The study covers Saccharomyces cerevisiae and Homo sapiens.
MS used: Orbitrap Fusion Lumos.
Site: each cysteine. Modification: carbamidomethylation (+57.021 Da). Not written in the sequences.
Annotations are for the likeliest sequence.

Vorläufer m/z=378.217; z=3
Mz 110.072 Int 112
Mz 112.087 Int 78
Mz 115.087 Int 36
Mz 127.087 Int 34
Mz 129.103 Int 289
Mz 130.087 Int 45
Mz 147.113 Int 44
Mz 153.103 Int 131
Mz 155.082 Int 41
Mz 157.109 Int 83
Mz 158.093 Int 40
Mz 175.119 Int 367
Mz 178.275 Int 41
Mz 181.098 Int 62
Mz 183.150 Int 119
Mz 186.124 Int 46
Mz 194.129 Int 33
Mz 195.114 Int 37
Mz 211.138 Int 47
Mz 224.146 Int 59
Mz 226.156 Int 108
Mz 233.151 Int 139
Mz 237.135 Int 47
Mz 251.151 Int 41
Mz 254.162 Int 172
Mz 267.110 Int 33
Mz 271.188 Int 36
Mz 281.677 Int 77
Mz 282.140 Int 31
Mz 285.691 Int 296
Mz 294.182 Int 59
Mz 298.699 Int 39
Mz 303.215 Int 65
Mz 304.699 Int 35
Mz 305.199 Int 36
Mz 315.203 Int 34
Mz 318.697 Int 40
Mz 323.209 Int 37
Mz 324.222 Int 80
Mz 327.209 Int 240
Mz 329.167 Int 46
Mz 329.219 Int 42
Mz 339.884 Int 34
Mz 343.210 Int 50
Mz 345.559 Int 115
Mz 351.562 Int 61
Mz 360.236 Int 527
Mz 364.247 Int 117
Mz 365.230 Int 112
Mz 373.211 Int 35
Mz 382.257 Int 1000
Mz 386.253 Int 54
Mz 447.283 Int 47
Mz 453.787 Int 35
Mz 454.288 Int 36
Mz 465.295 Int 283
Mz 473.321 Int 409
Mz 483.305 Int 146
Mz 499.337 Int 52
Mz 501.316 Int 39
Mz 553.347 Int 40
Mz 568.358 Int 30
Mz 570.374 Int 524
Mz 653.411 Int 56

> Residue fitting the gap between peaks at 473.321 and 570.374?
Difference 97.053, in line with proline (P) (residue mass 97.053).

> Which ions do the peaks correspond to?
| m/z | ion |
|---|---|
| 175.119 | y1 +R |
| 303.215 | y2 +K |
| 360.236 | y3 +G |
| 473.321 | y4 +L |
| 570.374 | y5 +P |
| 285.691 | y5++ |
| 254.162 | b2 +RP |
| 382.257 | b3 +K |
| 282.140 | b4++ +T[Phospho] |
| 157.109 | y1-H2O |
| 158.093 | y1-NH3 |
| 343.210 | y3-NH3 |
| 553.347 | y5-NH3 |
| 653.411 | y6-H3PO4 |
| 327.209 | y6-H3PO4++ |
| 237.135 | b2-NH3 |
| 364.247 | b3-H2O |
| 365.230 | b3-NH3 |
| 465.295 | b4-H3PO4 |
| 233.151 | b4-H3PO4++ |
| 281.677 | b5-H3PO4++ |
| 345.559 | precursor-H3PO4+++ |
| 186.124 | int(GK) |
| 226.156 | int(PK) |
| 112.087 | imm(R-NH3) |

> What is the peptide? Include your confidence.
RPKT[Phospho]PLGKR
Confidence: very high, 99%